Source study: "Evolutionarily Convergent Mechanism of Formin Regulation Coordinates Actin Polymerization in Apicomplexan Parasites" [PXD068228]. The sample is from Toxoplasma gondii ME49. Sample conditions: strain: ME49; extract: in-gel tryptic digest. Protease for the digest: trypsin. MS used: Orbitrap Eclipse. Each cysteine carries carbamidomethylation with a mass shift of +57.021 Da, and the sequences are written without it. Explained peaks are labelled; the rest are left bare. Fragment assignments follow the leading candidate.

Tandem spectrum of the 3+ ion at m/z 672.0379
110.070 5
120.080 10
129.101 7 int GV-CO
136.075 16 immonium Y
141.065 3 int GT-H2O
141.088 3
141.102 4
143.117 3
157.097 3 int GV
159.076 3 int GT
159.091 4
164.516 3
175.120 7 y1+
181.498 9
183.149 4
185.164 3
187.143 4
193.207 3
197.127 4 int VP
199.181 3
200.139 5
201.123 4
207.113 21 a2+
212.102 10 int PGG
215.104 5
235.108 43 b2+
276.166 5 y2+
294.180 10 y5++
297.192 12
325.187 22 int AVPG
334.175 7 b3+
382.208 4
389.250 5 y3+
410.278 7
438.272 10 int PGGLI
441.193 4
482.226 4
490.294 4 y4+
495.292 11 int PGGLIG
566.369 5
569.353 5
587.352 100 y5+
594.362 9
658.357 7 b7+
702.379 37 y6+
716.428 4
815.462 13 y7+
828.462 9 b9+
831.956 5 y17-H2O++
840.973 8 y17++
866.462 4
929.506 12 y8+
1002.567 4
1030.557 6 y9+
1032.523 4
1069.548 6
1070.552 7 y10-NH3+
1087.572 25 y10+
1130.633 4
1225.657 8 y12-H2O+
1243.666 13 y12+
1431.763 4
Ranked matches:
1. YAVPGGLIGVGTNIDPTLTR, probability 0.99
Mods: none; Molecular formula: C90H148N24O28; Theoretical neutral mass: 2013.0895 Da; Matched intensity: 75%; Bonds covered: 15 of 19; Source protein: protein-synthesizing GTPase (TGME49_235970, A0A125YRD3); Organism: Toxoplasma gondii; Measured neutral mass: 2013.092 Da